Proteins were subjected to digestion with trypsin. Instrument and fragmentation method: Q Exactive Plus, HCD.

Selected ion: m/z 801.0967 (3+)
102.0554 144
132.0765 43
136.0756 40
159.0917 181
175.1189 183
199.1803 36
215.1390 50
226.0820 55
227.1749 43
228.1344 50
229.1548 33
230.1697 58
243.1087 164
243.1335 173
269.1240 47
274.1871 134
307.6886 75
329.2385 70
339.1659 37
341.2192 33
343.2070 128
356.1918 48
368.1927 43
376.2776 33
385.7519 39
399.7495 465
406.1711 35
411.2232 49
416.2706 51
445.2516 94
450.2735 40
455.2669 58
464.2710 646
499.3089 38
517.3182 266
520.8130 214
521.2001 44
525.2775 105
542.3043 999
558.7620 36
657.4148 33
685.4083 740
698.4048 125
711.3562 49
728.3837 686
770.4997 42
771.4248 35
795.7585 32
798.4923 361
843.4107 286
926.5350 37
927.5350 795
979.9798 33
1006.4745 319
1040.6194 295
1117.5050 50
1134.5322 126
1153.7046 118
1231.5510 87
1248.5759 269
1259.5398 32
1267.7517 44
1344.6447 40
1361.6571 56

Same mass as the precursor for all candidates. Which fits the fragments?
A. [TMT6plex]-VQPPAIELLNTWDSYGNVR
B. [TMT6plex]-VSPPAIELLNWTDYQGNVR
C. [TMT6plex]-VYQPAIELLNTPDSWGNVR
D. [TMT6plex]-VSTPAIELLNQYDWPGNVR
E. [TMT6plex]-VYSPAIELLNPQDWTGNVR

The answer is D, [TMT6plex]-VSTPAIELLNQYDWPGNVR. Matched b and y ions stand at 4 for A, 5 for B, 4 for C, 19 for D and 4 for E.

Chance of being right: 0.99
Assigned peaks:
m/z 102.06: E immonium
m/z 136.08: Y immonium
m/z 159.09: W immonium
m/z 175.12: y1
m/z 199.18: LL-CO internal
m/z 215.14: IE-CO internal
m/z 227.17: LL internal
m/z 228.13: LN internal
m/z 230.17: tag ion
m/z 243.11: NQ internal
m/z 243.13: IE internal
m/z 269.12: PGN internal
m/z 274.19: y2
m/z 329.24: b1
m/z 341.22: LLN internal
m/z 356.19: LNQ internal
m/z 368.19: PGNV internal
m/z 406.17: NQY internal
m/z 411.22: PAIE internal
m/z 416.27: b2
m/z 445.25: y4
m/z 499.31: b3-H2O
m/z 517.32: b3
m/z 521.20: NQYD internal
m/z 525.28: y5-NH3
m/z 542.30: y5
m/z 558.76: y9-H2O^2+
m/z 657.41: a5
m/z 685.41: b5
m/z 711.36: y6-NH3
m/z 728.38: y6
m/z 770.50: a6
m/z 798.49: b6
m/z 843.41: y7
m/z 927.54: b7
m/z 1006.47: y8
m/z 1040.62: b8
m/z 1117.51: y9-NH3
m/z 1134.53: y9
m/z 1153.70: b9
m/z 1231.55: y10-NH3
m/z 1248.58: y10
m/z 1267.75: b10
m/z 1344.64: y11-NH3
m/z 1361.66: y11